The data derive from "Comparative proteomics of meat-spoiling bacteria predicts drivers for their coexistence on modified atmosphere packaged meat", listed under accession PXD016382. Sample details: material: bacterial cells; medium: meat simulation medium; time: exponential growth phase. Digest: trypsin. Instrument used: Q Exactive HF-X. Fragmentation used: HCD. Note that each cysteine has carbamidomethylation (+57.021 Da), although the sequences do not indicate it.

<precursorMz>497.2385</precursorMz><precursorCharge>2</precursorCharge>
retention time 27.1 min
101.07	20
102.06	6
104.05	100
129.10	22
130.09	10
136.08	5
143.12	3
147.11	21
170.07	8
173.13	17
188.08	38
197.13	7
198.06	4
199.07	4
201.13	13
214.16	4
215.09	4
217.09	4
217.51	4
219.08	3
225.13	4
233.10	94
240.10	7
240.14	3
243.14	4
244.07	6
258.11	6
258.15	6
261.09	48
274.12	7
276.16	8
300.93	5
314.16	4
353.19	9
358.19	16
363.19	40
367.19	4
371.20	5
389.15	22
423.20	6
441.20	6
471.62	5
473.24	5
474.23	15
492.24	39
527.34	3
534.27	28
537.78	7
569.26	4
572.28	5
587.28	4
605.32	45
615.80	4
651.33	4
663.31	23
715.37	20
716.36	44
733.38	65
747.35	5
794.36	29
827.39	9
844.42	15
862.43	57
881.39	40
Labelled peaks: Imm-Q at 101.07; Imm-E at 102.06; Imm-M at 104.05; y1-H2O at 129.10; y1-NH3 at 130.09; y1 at 147.11; int. ES-H2O at 199.07; int. ES at 217.09; int. IE-H2O at 225.13; a2 at 233.10; int. EQ-H2O at 240.10; int. IE at 243.14; int. EQ at 258.11; y2-H2O at 258.15; b2 at 261.09; y2 at 276.16; int. EQI-H2O at 353.19; y6-H2O++ at 358.19; y3 at 363.19; y6++ at 367.19; int. EQI at 371.20; b3 at 389.15; y7-NH3++ at 423.20; y4-H2O at 474.23; y4 at 492.24; y5 at 605.32; y6-H2O at 715.37; y6-NH3 at 716.36; y6 at 733.38; y7-H2O at 844.42; y7 at 862.43
Call: MEQIESEK - 99%
Mods: none; Molecular formula: C40H68N10O17S; Error: +14.1 ppm; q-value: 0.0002; Protein's organism: Carnobacterium maltaromaticum; Neutral mass: 992.462 Da